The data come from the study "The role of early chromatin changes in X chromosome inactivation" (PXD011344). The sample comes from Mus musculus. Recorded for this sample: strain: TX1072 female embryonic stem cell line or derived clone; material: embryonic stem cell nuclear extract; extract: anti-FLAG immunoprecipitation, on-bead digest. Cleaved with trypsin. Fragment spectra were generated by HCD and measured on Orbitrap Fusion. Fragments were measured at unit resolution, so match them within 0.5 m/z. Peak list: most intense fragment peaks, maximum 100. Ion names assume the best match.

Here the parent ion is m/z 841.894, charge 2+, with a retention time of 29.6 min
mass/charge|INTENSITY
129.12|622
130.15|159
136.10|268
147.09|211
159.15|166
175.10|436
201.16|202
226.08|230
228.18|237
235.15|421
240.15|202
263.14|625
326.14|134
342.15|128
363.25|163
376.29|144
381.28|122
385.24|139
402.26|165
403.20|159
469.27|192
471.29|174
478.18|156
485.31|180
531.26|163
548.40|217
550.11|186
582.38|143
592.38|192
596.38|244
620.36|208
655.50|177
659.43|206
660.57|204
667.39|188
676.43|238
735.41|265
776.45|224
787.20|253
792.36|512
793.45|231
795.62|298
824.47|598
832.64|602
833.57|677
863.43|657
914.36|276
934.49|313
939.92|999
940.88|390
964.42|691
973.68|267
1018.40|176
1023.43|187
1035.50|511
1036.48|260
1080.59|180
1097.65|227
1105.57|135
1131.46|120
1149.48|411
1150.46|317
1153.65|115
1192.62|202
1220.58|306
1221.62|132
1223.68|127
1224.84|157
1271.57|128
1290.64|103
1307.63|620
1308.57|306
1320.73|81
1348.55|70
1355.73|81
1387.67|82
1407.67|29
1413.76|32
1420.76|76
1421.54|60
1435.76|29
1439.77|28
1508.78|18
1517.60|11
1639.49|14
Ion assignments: 136.10 = Y immonium, 175.10 = y1, 235.15 = a2, 263.14 = b2, 363.25 = y3, 376.29 = b3, 620.36 = y5, 735.41 = y6, 792.36 = y7, 793.45 = y7 isotope, 832.64 = p-H2O++, 863.43 = y8, 964.42 = y9, 1035.50 = y10, 1036.48 = y10 isotope, 1149.48 = y11, 1150.46 = y11 isotope, 1192.62 = b12, 1220.58 = y12, 1221.62 = y12 isotope, 1307.63 = y13, 1308.57 = y13 isotope, 1320.73 = b13, 1420.76 = y14, 1508.78 = b15
Peptide: VYISANATAGDEQGMR
Estimated confidence: 99%
Elemental formula: C69H111N21O26S
Monoisotopic mass: 1681.7730 Da
Share of listed intensity explained: 41%
Protein match: TGF-beta-activated kinase 1 and MAP3K7-binding protein 2 (Tab2, Q99K90)
Position in protein: 387-402
Species: Mus musculus
Measured neutral mass: 1681.773 Da